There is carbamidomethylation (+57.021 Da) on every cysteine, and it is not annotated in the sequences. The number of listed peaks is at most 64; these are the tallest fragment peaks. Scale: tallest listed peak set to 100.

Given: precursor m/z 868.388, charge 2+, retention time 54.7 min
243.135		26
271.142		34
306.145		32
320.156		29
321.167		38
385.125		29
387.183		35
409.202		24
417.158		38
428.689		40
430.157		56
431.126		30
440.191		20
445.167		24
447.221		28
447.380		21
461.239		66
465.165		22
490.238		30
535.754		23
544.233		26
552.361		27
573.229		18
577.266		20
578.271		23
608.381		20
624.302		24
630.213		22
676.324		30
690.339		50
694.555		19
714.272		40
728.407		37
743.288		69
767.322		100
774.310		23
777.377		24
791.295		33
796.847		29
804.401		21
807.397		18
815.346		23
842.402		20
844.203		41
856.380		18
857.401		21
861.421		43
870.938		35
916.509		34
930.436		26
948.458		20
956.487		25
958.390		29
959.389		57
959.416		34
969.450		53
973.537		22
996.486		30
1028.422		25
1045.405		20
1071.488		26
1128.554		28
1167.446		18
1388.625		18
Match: HGS[+79.9663]GPNIILTGDSSPGF, probability 0.50
Neutral mass: 1734.761 Da
What each peak is: [(320.156, "y3"), (428.689, "b8++"), (535.754, "b10++"), (630.213, "b6"), (743.288, "b7"), (767.322, "y8"), (856.380, "b8"), (969.450, "b9")]

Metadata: This sample is of Homo sapiens origin. Enzyme used for proteolysis: trypsin. Instrument | autoflex.